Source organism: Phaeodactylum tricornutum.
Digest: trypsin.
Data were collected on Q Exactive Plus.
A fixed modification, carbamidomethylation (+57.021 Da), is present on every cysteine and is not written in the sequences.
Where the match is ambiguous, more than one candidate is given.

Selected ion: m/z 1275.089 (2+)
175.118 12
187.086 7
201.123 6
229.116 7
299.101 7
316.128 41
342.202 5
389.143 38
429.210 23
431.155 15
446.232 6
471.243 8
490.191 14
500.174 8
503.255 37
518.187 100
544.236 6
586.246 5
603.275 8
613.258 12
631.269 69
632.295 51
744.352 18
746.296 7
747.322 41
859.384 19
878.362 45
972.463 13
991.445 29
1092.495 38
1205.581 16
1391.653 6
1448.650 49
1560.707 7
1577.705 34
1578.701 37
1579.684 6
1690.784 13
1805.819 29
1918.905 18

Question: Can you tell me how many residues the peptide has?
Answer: Residues: 23.

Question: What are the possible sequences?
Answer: SDWEIIDIEGDALTLMDEGGNQK [secure, 99%]

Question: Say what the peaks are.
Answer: 518.187 b4, 631.269 b5, 632.295 y6, 1448.650 y14, 878.362 y8, 316.128 int. WE, 747.322 y7, 1092.495 y10, 389.143 b3, 1578.701 y15 M+1, 503.255 y5, 1577.705 y15, 1805.819 y17, 991.445 y9, 429.210 y4-NH3, 859.384 b7, 1918.905 y18, 744.352 b6, 1205.581 y11, 431.155 int. DWE, 490.191 a4, 1690.784 y16, 972.463 b8, 613.258 b5-H2O, 500.174 b4-H2O, 471.243 int. EIID, 603.275 a5, 229.116 int. ID, 1391.653 y13, 544.236 int. DWEI, 446.232 y4, 201.123 int. ID-CO, 342.202 int. IID

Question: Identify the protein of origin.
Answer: Eukaryotic translation initiation factor 5A (PHATRDRAFT_17954, B7FR46), residues 89 to 111.